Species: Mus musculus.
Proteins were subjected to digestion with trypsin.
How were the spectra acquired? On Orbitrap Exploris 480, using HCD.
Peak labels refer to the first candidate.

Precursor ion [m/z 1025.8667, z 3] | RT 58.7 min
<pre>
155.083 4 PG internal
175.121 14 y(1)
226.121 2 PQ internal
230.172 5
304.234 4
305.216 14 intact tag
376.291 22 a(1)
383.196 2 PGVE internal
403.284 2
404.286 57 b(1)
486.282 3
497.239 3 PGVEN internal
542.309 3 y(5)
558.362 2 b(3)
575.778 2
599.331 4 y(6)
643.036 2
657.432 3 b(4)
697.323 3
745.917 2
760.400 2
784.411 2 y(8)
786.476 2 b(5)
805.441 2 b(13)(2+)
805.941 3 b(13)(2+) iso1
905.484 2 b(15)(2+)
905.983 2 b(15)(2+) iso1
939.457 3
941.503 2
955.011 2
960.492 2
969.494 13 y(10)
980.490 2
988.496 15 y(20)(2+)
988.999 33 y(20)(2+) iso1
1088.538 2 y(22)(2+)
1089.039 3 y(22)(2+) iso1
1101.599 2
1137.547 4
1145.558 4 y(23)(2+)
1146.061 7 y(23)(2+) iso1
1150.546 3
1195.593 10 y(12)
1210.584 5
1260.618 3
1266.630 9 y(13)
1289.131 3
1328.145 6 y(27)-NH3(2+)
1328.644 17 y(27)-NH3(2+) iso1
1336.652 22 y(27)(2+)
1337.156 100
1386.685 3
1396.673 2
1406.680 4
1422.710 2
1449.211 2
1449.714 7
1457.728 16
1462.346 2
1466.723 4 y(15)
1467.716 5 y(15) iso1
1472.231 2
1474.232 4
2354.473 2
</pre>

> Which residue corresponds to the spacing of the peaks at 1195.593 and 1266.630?
Measured gap 71.037 versus residue mass 71.037: a match to alanine (A).

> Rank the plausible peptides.
(tmtpro)-VPGVENAEGPAQRAEAPEGQGQGPQAAR 0.99

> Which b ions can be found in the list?
b1, b3, b4, b5, b13 and b15.

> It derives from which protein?
Protein phosphatase 1, regulatory subunit 12C (Ppp1r12c, F6XWD4), residues 518 to 545.